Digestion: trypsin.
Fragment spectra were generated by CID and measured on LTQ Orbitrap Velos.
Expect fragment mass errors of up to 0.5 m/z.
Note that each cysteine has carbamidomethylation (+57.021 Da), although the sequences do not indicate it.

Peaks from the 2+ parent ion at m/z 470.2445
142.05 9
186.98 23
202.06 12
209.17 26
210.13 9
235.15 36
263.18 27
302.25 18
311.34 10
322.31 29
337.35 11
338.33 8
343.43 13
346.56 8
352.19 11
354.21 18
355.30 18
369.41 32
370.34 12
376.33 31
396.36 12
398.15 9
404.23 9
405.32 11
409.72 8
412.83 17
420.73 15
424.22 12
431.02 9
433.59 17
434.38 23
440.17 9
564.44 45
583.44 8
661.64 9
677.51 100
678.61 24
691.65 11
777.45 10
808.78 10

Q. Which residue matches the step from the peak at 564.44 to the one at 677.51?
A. The residue mass of leucine or isoleucine (L/I) is 113.08, which matches the gap of 113.07.

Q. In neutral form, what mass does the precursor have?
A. 938.474 Da, which is the difference m/z − 1.00728 multiplied by 2.

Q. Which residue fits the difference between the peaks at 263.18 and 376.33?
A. With a residue mass of 113.08, leucine or isoleucine (L/I) matches the gap of 113.15.

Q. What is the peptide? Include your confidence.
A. MMLLEFR 90%

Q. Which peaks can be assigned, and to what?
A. 322.31 is y2 | 564.44 is y4 | 677.51 is y5 | 263.18 is b2 | 376.33 is b3 | 235.15 is a2 | 678.61 is y5 M+1

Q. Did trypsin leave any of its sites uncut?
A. Zero missed sites.